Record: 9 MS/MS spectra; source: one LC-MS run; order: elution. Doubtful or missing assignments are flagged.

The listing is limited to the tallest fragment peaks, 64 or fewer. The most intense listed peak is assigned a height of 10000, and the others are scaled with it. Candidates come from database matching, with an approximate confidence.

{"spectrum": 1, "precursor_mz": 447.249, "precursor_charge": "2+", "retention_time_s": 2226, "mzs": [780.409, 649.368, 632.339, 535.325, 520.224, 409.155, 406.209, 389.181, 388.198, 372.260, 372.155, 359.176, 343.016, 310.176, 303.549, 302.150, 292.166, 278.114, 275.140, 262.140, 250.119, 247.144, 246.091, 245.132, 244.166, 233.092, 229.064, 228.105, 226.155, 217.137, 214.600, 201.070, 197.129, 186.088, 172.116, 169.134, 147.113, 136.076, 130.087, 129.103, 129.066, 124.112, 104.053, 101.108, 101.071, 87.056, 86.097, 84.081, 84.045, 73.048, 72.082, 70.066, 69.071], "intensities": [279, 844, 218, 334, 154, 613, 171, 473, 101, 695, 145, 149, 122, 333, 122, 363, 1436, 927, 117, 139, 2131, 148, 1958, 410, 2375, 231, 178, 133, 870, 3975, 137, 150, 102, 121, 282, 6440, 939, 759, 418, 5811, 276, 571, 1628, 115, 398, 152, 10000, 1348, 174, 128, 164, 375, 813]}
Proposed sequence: IMNYKPK
Probability: 99%
What each peak is: 70.066 immonium P, 84.081 immonium K-NH3, 86.097 immonium L/I, 87.056 immonium N, 101.108 immonium K, 104.053 immonium M, 129.103 y1-H2O, 130.087 y1-NH3, 136.076 immonium Y, 147.113 y1, 217.137 a2, 226.155 y2-H2O, 244.166 y2, 245.132 b2, 246.091 internal MN, 250.119 internal NY-CO, 278.114 internal NY, 292.166 internal YK, 359.176 b3, 372.260 y3, 406.209 internal NYK, 409.155 internal MNY, 535.325 y4, 632.339 y5-NH3, 649.368 y5, 780.409 y6

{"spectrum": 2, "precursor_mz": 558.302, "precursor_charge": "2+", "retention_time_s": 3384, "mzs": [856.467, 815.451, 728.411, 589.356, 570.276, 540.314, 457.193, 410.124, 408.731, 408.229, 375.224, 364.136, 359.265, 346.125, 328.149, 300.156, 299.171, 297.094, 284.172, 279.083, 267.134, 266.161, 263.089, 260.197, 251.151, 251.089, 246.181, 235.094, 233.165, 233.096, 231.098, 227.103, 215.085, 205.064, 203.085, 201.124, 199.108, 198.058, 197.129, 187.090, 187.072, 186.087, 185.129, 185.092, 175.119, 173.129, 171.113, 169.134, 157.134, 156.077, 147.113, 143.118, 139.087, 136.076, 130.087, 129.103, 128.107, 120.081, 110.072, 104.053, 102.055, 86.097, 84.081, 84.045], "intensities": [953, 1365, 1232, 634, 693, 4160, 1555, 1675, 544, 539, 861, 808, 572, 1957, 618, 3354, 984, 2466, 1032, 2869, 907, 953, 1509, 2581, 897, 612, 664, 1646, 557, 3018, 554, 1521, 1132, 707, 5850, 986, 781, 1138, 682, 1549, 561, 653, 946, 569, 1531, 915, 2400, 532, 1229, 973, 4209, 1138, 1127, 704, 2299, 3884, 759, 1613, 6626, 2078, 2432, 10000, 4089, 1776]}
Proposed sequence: LGEPETEIVK via the M+1 peak
Probability: 99%
What each peak is: 84.045 immonium E-H2O, 84.081 immonium K-NH3, 86.097 immonium L/I, 102.055 immonium E, 129.103 y1-H2O, 130.087 y1-NH3, 143.118 a2, 147.113 y1, 171.113 b2, 246.181 y2, 300.156 b3, 328.149 internal PET, 359.265 y3, 408.229 y7 2+, 408.731 y7 2+ isotope, 457.193 internal EPET, 570.276 internal PETEI, 589.356 y5, 815.451 y7

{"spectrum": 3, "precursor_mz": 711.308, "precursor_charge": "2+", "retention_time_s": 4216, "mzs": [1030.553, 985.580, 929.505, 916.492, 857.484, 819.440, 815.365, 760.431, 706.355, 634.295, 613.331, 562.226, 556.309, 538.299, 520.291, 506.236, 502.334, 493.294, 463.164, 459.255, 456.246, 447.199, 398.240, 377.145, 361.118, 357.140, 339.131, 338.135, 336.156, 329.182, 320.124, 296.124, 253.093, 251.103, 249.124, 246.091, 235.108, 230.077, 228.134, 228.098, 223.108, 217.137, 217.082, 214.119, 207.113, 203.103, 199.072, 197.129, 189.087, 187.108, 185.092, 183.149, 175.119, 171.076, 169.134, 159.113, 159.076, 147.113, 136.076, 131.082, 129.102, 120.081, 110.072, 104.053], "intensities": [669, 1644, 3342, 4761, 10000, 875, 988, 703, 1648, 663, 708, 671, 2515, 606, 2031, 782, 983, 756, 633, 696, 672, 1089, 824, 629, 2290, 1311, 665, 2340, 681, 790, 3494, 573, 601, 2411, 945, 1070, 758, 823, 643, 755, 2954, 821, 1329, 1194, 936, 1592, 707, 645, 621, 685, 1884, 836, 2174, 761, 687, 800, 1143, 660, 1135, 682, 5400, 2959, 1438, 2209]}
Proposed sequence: MNDFVGPVDHGAY
Probability: 70%
Other possibilities: something else (confidence 30%)
What each peak is: 104.053 immonium M, 110.072 immonium H, 120.081 immonium F, 136.076 immonium Y, 235.108 y2-H2O, 246.091 b2, 361.118 b3, 447.199 y4, 562.226 y5, 815.365 y8

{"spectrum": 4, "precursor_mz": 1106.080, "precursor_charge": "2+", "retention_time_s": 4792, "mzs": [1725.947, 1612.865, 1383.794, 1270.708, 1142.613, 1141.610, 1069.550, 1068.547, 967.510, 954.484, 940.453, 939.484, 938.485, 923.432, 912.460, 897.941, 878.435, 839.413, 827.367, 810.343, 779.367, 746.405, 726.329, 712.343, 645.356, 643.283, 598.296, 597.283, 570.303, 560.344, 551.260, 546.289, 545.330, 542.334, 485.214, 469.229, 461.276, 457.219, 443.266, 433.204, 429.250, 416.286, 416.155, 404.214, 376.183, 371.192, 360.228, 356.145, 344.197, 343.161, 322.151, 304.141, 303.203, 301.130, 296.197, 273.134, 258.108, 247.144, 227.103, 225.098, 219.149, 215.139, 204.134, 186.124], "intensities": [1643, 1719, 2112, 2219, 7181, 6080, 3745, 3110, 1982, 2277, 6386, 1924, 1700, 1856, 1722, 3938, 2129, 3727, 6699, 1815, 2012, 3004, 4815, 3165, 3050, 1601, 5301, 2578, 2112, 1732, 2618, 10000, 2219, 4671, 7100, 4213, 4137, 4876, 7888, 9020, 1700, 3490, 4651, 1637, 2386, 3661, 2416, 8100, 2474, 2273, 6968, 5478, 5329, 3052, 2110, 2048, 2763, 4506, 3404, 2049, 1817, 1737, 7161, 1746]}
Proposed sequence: ANSELHSVGLGVMNLHGYLAK via the M+1 peak
Probability: 55%
Other possibilities: something else (confidence 45%)
What each peak is: 940.453 b18 2+

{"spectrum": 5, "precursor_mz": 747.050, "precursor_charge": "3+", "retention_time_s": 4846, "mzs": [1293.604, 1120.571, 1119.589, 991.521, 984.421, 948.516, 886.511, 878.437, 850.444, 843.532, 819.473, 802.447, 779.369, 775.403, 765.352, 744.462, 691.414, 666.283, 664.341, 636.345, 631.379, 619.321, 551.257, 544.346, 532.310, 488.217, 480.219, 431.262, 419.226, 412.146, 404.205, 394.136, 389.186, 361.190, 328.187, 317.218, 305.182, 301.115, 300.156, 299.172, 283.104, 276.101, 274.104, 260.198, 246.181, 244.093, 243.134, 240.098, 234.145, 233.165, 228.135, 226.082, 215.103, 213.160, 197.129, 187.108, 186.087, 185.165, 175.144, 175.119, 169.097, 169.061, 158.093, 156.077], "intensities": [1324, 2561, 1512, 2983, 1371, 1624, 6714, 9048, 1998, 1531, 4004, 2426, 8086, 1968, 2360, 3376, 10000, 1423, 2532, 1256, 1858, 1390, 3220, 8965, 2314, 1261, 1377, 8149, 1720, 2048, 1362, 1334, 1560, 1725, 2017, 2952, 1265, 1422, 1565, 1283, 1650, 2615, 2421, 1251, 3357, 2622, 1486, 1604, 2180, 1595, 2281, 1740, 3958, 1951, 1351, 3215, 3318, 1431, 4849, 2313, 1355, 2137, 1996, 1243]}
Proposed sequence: GQPLHMFDQDAIGSQQIVVR
Probability: 45%
Other possibilities: something else (confidence 55%)
What each peak is: 158.093 a2, 169.061 b2-NH3, 175.119 y1, 186.087 b2, 886.511 y8

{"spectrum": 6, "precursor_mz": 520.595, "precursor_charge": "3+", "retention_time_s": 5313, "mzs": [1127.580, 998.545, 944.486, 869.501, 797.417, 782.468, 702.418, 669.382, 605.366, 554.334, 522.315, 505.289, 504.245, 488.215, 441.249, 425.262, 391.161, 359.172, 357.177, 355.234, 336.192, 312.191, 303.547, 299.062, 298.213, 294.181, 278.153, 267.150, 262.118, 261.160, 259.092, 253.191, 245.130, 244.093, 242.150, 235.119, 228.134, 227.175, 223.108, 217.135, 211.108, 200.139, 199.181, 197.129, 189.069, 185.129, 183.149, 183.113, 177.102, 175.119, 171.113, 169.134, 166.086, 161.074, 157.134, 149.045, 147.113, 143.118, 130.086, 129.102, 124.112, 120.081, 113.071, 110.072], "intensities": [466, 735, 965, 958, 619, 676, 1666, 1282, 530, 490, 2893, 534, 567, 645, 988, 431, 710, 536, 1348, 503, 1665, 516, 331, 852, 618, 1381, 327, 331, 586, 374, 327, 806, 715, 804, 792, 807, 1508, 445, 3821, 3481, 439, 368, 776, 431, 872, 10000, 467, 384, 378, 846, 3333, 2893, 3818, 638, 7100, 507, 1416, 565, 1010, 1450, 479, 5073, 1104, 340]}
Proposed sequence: IMGMEESLFPHIR
Probability: 99%
What each peak is: 110.072 immonium H, 120.081 immonium F, 175.119 y1, 217.135 a2, 245.130 b2, 425.262 y3, 505.289 y4-NH3, 522.315 y4, 669.382 y5, 782.468 y6, 869.501 y7, 998.545 y8, 1127.580 y9

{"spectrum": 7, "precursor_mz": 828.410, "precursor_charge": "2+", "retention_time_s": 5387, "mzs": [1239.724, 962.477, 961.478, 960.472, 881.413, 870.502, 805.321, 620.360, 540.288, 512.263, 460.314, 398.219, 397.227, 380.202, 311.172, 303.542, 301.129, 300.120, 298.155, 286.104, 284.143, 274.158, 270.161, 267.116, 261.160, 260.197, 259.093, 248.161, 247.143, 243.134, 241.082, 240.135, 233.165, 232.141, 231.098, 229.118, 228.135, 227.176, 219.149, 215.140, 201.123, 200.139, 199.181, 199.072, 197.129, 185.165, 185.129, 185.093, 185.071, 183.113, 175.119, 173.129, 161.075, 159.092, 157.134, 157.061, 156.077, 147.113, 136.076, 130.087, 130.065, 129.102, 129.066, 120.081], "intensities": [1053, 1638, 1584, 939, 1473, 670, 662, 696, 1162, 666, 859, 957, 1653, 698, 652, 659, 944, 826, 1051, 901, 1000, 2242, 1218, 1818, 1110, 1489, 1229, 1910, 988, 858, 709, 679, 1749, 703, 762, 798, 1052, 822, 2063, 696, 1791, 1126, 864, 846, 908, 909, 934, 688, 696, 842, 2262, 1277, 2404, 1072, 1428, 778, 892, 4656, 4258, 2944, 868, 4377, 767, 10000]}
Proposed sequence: SSEEEKDMFLSLIK
Probability: 75%
Other possibilities: something else (confidence 25%)
What each peak is: 120.081 immonium F, 129.102 y1-H2O, 130.087 y1-NH3, 147.113 y1, 157.061 b2-H2O, 260.197 y2, 286.104 b3-H2O, 460.314 y4, 805.321 b7

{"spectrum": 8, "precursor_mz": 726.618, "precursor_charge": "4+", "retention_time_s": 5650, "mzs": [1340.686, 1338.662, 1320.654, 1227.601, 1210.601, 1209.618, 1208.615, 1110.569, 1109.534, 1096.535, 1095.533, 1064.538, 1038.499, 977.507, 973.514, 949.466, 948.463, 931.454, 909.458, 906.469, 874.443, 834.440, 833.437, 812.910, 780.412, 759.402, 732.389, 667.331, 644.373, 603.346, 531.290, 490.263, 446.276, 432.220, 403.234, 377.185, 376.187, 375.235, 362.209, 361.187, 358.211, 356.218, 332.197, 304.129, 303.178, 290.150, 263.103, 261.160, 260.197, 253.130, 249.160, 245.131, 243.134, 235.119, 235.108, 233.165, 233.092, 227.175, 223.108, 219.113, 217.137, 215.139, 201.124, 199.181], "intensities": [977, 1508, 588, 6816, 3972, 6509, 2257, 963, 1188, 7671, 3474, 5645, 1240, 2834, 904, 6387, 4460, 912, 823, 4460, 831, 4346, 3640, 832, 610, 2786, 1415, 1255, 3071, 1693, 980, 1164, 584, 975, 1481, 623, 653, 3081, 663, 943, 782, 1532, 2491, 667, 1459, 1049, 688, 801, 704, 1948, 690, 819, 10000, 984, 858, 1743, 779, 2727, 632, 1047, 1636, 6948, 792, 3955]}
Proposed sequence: TAAYLLSDLSSGVTGENIHVDSGFHAIK via the M+1 peak
Probability: 45%
Other possibilities: TAAYLLSDLSSGVTGEN[Deamidated]IHVDSGFHAIK (confidence 5%); something else (confidence 50%)
What each peak is (first sequence): 260.197 y2, 812.910 y15 2+, 874.443 y8, 973.514 y9, 1110.569 y10

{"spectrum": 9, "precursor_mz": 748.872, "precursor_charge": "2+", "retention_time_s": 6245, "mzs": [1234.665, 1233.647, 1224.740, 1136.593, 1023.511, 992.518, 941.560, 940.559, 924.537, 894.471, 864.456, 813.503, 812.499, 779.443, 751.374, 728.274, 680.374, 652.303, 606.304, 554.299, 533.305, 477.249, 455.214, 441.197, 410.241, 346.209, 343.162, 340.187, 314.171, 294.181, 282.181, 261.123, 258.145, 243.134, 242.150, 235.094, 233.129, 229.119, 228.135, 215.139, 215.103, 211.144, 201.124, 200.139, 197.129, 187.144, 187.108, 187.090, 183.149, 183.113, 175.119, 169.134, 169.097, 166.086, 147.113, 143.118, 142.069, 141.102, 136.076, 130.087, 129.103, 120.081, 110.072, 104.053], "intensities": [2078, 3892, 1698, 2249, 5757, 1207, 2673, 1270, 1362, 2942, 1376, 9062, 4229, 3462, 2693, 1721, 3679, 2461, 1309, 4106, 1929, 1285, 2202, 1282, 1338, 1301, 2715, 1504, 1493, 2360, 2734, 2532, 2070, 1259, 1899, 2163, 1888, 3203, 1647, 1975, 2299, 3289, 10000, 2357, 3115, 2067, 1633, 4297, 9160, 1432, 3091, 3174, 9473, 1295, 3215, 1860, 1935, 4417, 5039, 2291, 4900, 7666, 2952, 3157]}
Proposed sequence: LTETFDAIEMAQK
Probability: 60%
Other possibilities: something else (confidence 40%)
What each peak is: 104.053 immonium M, 120.081 immonium F, 129.103 y1-H2O, 130.087 y1-NH3, 147.113 y1, 187.144 a2, 197.129 b2-H2O, 215.139 b2, 258.145 y2-NH3, 346.209 y3, 477.249 y4

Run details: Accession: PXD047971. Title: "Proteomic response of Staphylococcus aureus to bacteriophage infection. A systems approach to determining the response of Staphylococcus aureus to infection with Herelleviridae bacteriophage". Biological source: Staphylococcus aureus. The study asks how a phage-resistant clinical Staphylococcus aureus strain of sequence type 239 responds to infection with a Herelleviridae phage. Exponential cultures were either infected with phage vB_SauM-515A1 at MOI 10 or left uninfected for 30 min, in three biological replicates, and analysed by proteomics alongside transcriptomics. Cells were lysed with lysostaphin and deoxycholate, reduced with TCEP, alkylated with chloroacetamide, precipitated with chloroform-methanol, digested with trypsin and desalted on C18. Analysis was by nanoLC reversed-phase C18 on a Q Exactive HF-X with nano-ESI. Sample conditions: strain: SA191REV (sequence type 239); material: cells; medium: LB. enzyme=trypsin.